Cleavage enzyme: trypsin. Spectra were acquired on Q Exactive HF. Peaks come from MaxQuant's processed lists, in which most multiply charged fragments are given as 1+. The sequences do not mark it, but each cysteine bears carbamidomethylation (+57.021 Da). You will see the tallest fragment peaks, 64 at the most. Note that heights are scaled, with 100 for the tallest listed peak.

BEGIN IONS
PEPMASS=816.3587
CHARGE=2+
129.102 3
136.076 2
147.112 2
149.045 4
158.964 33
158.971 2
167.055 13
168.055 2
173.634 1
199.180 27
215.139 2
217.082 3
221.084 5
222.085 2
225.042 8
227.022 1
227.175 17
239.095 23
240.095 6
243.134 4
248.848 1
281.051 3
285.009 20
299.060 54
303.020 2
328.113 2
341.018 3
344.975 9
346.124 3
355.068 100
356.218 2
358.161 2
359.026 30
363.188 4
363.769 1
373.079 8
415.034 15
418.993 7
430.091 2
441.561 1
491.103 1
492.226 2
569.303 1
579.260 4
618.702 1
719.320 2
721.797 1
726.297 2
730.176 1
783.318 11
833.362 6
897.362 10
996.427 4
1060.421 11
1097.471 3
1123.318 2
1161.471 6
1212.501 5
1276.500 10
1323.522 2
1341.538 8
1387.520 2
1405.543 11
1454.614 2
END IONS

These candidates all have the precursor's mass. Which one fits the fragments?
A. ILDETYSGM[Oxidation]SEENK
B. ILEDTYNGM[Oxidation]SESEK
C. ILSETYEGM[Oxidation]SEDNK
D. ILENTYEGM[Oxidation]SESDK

The answer is B. In terms of matched b and y ions, the counts are 6 for A, 13 for B, 3 for C and 5 for D.

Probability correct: 99%
What each peak is: 129.102 y1-H2O, 136.076 immonium Y, 147.112 y1, 199.180 a2, 227.175 b2, 328.113 internal EDT-H2O, 346.124 internal EDT, 356.218 b3, 358.161 internal LED, 363.188 y3, 492.226 y4, 579.260 y5, 719.320 y7-CH4SO, 726.297 y6, 783.318 y7, 833.362 y8-CH4SO, 897.362 y8, 996.427 y9-CH4SO, 1060.421 y9, 1097.471 y10-CH4SO, 1161.471 y10, 1212.501 y11-CH4SO, 1276.500 y11, 1341.538 y12-CH4SO, 1387.520 y12-H2O, 1405.543 y12